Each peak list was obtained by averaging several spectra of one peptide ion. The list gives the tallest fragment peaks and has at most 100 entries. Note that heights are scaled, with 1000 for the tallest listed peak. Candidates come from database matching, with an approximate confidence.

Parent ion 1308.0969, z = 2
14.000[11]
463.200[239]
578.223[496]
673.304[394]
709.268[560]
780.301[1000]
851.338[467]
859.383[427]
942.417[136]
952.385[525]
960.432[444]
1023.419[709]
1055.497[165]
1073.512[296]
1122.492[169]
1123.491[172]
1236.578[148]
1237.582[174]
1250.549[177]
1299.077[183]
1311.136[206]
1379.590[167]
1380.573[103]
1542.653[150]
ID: SGLASEQWTLYEQVATAAMDC[Carbamidomethyl]QR, high
Mods: carbamidomethylation on C21 | Chemical formula: C110H171N31O39S2 | Theoretical neutral mass: 2614.1792 Da | Share of listed intensity explained: 97% | Bond coverage: 14 of 22 | Residues the ladder does not order: S1-Q7, C21-R23
Marked peaks: 463.200 is y_3, 578.223 is y_4, 673.304 is b_7, 709.268 is y_5, 780.301 is y_6, 851.338 is y_7, 859.383 is b_8, 942.417 is b_9-H2O, 952.385 is y_8, 960.432 is b_9, 1023.419 is y_9, 1055.497 is b_10-H2O, 1073.512 is b_10, 1122.492 is y_10, 1123.491 is y_10 iso1, 1236.578 is b_11, 1237.582 is b_11 iso1, 1250.549 is y_11, 1299.077 is precursor-H2O++, 1379.590 is y_12, 1380.573 is y_12 iso1, 1542.653 is y_13

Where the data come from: Organism(s): Zea mays. Ions fragmented via CID.